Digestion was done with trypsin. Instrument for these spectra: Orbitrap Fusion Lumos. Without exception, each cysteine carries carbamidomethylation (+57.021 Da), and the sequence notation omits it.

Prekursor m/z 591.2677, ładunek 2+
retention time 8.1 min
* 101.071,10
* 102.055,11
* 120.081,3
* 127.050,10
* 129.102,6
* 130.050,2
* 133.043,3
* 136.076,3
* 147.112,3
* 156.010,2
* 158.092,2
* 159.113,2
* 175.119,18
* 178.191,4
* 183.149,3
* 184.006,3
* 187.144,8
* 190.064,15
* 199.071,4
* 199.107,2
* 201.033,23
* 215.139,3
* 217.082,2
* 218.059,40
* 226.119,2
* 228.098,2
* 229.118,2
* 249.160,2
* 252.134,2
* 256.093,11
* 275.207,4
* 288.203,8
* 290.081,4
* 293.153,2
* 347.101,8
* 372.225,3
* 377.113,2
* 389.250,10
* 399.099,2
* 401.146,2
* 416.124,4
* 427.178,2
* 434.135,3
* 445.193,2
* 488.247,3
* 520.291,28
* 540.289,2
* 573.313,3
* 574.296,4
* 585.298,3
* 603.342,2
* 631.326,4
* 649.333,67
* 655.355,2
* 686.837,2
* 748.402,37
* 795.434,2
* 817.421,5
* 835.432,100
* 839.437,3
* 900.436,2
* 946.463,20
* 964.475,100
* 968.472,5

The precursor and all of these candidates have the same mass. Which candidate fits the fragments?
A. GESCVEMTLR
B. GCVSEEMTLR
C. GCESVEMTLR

C fits best. Matched b and y ions by option: 7 for A, 7 for B and 11 for C.

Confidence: 99%
Explained peaks:
102.055 → immonium E
133.043 → immonium C(cam)
158.092 → y1-NH3
175.119 → y1
187.144 → int(TL-CO)
190.064 → a2
199.071 → int(ES-H2O)
215.139 → int(TL)
217.082 → int(ES)
218.059 → b2
229.118 → int(VE)
288.203 → y2
290.081 → int(CE)
347.101 → b3
372.225 → y3-NH3
377.113 → int(CES)
389.250 → y3
416.124 → b4-H2O
434.135 → b4
445.193 → int(ESVE)
520.291 → y4
631.326 → y5-H2O
649.333 → y5
748.402 → y6
817.421 → y7-H2O
835.432 → y7
946.463 → y8-H2O
964.475 → y8